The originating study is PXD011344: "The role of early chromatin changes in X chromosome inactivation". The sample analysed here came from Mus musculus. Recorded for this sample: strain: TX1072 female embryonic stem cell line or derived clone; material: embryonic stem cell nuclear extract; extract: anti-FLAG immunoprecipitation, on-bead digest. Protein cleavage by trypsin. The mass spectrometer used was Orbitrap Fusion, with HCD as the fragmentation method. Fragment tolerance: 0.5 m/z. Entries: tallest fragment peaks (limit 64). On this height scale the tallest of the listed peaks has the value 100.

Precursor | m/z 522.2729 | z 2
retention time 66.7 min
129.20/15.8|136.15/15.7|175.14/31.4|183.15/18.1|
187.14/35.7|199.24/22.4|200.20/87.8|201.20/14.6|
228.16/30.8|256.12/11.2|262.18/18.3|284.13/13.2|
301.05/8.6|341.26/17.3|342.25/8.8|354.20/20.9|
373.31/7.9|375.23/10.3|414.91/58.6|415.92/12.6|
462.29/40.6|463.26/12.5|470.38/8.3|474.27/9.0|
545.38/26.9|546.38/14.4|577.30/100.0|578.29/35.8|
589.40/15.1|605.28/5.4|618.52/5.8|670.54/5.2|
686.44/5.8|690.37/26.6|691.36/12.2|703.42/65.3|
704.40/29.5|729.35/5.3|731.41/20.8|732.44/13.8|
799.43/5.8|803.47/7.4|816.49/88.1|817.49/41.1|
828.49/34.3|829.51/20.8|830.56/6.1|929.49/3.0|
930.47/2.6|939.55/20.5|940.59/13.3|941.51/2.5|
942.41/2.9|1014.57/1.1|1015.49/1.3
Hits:
  [Gln->pyro-Glu]-QELIDSISR (firm)
PTMs: cyclisation to pyroglutamate on the N-terminus | Explained intensity: 27% | Cleavages seen: 7 of 8 | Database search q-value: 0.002 | From protein: Protein Shroom2 (Shroom2, A2ALU4) | Residues: 1303-1311 | Protein's organism: Mus musculus | Precursor neutral mass: 1042.531 Da | Order not fixed by the main ion series: Q1-E2
Fragment matches: {"577.30": "y5", "462.29": "y4", "578.29": "y5 M+1", "175.14": "y1", "690.37": "y6", "354.20": "b3", "262.18": "y2", "463.26": "y4 M+1", "691.36": "y6 M+1", "375.23": "y3", "803.47": "y7"}